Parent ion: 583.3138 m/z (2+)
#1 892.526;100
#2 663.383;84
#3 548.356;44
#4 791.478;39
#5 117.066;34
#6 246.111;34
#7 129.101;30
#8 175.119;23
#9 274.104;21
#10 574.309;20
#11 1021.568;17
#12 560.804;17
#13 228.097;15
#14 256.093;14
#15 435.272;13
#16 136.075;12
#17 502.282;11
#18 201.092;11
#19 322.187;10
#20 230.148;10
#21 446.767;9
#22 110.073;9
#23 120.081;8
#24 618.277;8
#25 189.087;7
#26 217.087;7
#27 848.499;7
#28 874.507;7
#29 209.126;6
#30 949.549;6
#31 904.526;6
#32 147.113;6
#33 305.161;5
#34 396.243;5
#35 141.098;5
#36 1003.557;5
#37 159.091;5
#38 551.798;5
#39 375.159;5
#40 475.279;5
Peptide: (cam)-SETKDLLFR - 90%
Modifications: carbamidomethylation on the N-terminus
Intensity explained: 76%
Residues whose order the peaks leave open: none
Fragment annotation: 117.066: a1+ | 120.081: immonium F | 175.119: y1+ | 230.148: int. TK | 246.111: a2+ | 256.093: b2-H2O+ | 274.104: b2+ | 305.161: y2-NH3+ | 322.187: y2+ | 396.243: y6++ | 435.272: y3+ | 446.767: y7++ | 502.282: y8-H2O++ | 548.356: y4+ | 574.309: precursor-H2O++ | 618.277: b5+ | 663.383: y5+ | 791.478: y6+ | 874.507: y7-H2O+ | 892.526: y7+ | 1003.557: y8-H2O+ | 1021.568: y8+

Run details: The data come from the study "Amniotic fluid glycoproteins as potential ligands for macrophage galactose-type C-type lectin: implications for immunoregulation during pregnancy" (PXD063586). The sample was prepared from Homo sapiens. The study tests whether human amniotic fluid glycoproteins bind the macrophage galactose-type C-type lectin (MGL, CLEC10A), a possible immunoregulatory route during pregnancy. Amniotic fluid proteins were isolated by MGL pull-down and by the GalNAc-binding lectins WFL and VVL, and identified by LC-MS/MS. MGL-isolated proteins were also separated by gel into fractions. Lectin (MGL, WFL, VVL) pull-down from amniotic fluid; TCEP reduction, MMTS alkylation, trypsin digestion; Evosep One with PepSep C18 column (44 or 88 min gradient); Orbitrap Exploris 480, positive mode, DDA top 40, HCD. Experimental condition: material: amniotic fluid. The sample was digested using trypsin. The instrument in this experiment was Orbitrap Exploris 480.